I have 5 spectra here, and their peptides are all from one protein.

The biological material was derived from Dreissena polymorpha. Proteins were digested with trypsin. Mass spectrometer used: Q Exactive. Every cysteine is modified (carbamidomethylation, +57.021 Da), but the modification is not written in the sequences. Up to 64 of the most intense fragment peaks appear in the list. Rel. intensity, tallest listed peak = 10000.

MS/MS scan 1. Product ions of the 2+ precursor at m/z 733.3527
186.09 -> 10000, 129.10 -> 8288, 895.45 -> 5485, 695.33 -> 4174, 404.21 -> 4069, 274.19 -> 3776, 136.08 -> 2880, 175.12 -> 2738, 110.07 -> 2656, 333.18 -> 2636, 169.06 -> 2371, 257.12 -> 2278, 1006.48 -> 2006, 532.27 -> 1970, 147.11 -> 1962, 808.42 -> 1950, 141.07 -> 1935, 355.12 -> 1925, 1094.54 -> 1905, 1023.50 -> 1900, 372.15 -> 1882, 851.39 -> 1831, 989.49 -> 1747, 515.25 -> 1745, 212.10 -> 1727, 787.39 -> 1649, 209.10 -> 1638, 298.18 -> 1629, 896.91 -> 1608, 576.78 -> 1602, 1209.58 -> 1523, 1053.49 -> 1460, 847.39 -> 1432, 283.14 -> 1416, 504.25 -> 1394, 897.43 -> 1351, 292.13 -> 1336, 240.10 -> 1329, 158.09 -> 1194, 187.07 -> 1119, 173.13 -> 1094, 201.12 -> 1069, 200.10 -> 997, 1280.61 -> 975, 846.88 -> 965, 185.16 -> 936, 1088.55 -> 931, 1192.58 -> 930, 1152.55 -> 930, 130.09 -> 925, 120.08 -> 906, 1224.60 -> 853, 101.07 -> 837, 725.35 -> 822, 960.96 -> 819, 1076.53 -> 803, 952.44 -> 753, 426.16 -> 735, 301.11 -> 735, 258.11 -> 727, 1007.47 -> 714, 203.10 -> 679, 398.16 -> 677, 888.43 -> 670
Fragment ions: [(147.11, "y1 +K"), (333.18, "y3 +GE"), (404.21, "y4 +A"), (532.27, "y5 +Q"), (695.33, "y6 +Y"), (808.42, "y7 +L"), (895.45, "y8 +S"), (1023.50, "y9 +Q"), (1094.54, "y10 +A"), (1209.58, "y11 +D"), (1280.61, "y12 +A"), (186.09, "b2 +AN"), (257.12, "b3 +A"), (372.15, "b4 +D"), (129.10, "y1-H2O"), (130.09, "y1-NH3"), (515.25, "y5-NH3"), (1006.48, "y9-NH3"), (1076.53, "y10-H2O"), (169.06, "b2-NH3"), (240.10, "b3-NH3"), (355.12, "b4-NH3"), (426.16, "b5-NH3"), (158.09, "a2"), (173.13, "int SL-CO"), (187.07, "int AD"), (200.10, "int AQ"), (201.12, "int SL"), (258.11, "int ADA"), (292.13, "int YQ"), (301.11, "int NAD"), (101.07, "immonium Q"), (136.08, "immonium Y")]
Peptide: ANADAQSLYQAGEK, probability 99%

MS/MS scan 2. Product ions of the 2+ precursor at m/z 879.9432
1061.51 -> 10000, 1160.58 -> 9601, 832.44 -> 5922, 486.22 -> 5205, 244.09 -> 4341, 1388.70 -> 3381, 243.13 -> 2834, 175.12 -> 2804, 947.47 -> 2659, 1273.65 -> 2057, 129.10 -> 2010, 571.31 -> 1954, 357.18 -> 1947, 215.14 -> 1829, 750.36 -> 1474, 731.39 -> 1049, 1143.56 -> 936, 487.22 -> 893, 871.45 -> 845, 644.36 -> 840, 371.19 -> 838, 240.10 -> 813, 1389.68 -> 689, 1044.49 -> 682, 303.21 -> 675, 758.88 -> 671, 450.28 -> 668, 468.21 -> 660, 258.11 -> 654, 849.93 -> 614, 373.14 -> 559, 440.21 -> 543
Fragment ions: [(175.12, "y1 +R"), (303.21, "y2 +K"), (450.28, "y3 +F"), (644.36, "y5 +GH"), (731.39, "y6 +S"), (832.44, "y7 +T"), (947.47, "y8 +D"), (1061.51, "y9 +N"), (1160.58, "y10 +V"), (1273.65, "y11 +I"), (1388.70, "y12 +D"), (758.88, "y13^2 +Q"), (243.13, "b2 +LE"), (371.19, "b3 +Q"), (486.22, "b4 +D"), (1044.49, "y9-NH3"), (1143.56, "y10-NH3"), (750.36, "y13-NH3^2"), (468.21, "b4-H2O"), (215.14, "a2"), (240.10, "int EQ-H2O"), (244.09, "int QD"), (258.11, "int EQ"), (357.18, "int QDI"), (373.14, "int EQD")]
Peptide: LEQDIVNDTSGHFKR, probability 99%

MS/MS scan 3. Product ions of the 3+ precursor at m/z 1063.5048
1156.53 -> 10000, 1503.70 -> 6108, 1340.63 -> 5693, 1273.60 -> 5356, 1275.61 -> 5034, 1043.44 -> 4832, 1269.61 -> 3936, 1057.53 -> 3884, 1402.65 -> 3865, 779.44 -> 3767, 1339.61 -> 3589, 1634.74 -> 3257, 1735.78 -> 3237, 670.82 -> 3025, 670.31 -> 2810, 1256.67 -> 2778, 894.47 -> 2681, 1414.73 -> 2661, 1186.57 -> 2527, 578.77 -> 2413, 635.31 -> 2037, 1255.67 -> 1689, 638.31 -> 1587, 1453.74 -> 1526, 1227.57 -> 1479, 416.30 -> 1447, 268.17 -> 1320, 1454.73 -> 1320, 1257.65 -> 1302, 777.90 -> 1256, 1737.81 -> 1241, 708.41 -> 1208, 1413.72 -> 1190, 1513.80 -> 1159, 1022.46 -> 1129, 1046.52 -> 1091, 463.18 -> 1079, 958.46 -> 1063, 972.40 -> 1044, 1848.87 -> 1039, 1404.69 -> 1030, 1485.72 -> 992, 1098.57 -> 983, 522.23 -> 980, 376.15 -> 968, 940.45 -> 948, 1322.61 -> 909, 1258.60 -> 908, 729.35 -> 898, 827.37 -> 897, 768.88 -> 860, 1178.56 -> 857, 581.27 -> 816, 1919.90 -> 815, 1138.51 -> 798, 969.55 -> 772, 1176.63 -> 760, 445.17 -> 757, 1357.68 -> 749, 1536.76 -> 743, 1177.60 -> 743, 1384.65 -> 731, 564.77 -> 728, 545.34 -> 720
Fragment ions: [(416.30, "y3 +LKR"), (545.34, "y4 +E"), (708.41, "y5 +Y"), (779.44, "y6 +A"), (894.47, "y7 +D"), (1057.53, "y8 +Y"), (1186.57, "y9 +E"), (1273.60, "y10 +S"), (1402.65, "y11 +E"), (1503.70, "y12 +T"), (1634.74, "y13 +M"), (1735.78, "y14 +T"), (1848.87, "y15 +L"), (1919.90, "y16 +A"), (581.27, "b6"), (972.40, "b9 +FED"), (1043.44, "b10 +A"), (522.23, "b10^2"), (1156.53, "b11 +I"), (578.77, "b11^2"), (1269.61, "b12 +I"), (635.31, "b12^2"), (1340.63, "b13 +A"), (670.82, "b13^2"), (1453.74, "b14 +L"), (777.90, "b15^2 +T"), (958.46, "b18^2 +MTE"), (1322.61, "b24^2"), (1384.65, "y11-H2O"), (1138.51, "b11-H2O"), (1536.76, "b15-H2O"), (768.88, "b15-H2O^2"), (463.18, "int FEDA")]
Peptide: SELGGHFEDAIIALTMTESEYDAYELKR, probability 99%

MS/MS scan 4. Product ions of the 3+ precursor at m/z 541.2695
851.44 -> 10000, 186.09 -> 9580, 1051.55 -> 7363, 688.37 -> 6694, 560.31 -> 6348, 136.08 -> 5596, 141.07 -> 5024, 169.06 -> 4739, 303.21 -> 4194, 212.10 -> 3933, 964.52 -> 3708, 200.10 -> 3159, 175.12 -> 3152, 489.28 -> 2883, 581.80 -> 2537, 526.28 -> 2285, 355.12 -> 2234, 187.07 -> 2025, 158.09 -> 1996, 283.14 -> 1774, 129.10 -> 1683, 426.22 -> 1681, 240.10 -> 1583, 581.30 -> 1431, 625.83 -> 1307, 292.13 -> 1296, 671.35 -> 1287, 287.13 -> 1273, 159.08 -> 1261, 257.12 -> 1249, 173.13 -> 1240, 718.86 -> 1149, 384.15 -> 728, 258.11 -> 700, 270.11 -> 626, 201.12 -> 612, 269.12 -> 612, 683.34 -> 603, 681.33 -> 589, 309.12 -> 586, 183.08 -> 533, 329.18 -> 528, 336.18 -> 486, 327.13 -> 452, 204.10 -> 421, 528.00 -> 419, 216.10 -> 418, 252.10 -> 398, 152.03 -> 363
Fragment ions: [(175.12, "y1 +R"), (303.21, "y2 +K"), (489.28, "y4 +GE"), (560.31, "y5 +A"), (688.37, "y6 +Q"), (851.44, "y7 +Y"), (426.22, "y7^2"), (964.52, "y8 +L"), (1051.55, "y9 +S"), (526.28, "y9^2"), (625.83, "y11^2 +AQ"), (683.34, "y12^2 +D"), (718.86, "y13^2 +A"), (186.09, "b2 +AN"), (257.12, "b3 +A"), (671.35, "y6-NH3"), (336.18, "y6-NH3^2"), (581.30, "y10-H2O^2"), (581.80, "y10-NH3^2"), (169.06, "b2-NH3"), (240.10, "b3-NH3"), (355.12, "b4-NH3"), (158.09, "a2"), (159.08, "int AD-CO"), (173.13, "int SL-CO"), (187.07, "int AD"), (200.10, "int AQ"), (201.12, "int SL"), (216.10, "int QS"), (258.11, "int ADA"), (269.12, "int AQS-H2O"), (287.13, "int AQS"), (292.13, "int YQ"), (329.18, "int QSL"), (136.08, "immonium Y")]
Peptide: ANADAQSLYQAGEKR, probability 99%

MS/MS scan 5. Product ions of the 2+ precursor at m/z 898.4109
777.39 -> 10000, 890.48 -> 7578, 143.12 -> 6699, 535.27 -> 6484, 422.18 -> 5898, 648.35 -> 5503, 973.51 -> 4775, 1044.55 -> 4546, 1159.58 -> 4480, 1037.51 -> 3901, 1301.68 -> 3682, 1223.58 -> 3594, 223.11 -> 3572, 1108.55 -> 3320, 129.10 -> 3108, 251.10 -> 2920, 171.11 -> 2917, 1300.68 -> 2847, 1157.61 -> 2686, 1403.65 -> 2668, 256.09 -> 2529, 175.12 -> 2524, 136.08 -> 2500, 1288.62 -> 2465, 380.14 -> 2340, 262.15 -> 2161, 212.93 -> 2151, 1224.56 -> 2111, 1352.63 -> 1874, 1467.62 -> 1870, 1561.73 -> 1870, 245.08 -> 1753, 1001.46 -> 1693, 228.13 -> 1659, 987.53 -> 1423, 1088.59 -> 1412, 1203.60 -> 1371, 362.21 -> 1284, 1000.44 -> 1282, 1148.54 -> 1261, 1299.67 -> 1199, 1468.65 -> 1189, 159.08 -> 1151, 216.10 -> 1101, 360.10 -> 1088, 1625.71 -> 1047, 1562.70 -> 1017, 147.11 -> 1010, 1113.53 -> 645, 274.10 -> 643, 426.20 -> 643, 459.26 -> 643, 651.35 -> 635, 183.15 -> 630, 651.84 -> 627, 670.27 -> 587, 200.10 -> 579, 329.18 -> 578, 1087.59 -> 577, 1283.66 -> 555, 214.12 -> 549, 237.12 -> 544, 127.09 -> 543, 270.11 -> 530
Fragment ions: [(175.12, "y1 +R"), (262.15, "y2 +S"), (422.18, "y3 +C"), (535.27, "y4 +L"), (648.35, "y5 +I"), (777.39, "y6 +E"), (890.48, "y7 +I"), (1037.51, "y8 +M(ox)"), (1108.55, "y9 +A"), (1223.58, "y10 +D"), (1352.63, "y11 +E"), (1625.71, "y14 +GTD"), (171.11, "b2 +GI"), (228.13, "b3 +G"), (329.18, "b4 +T"), (973.51, "y8-CH4SO"), (1044.55, "y9-CH4SO"), (1159.58, "y10-CH4SO"), (1288.62, "y11-CH4SO"), (1403.65, "y12-CH4SO"), (1561.73, "y14-CH4SO"), (426.20, "b5-H2O"), (670.27, "b7-H2O"), (143.12, "a2"), (159.08, "int GT"), (245.08, "int DE"), (256.09, "int GTD-H2O"), (274.10, "int GTD"), (360.10, "int DED")]
Peptide: GIGTDEDAM(ox)IEILCSR, probability 99%

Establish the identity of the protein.
Annexin (DPMN_025094, A0A9D4LQG7).

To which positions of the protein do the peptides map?
SELGGHFEDAIIALTMTESEYDAYELKR (314-341), GIGTDEDAMIEILCSR (345-360), LEQDIVNDTSGHFKR (380-394), ANADAQSLYQAGEK (415-428), ANADAQSLYQAGEKR (415-429).

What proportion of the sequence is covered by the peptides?
Coverage by residue: 74 of 483 (15%).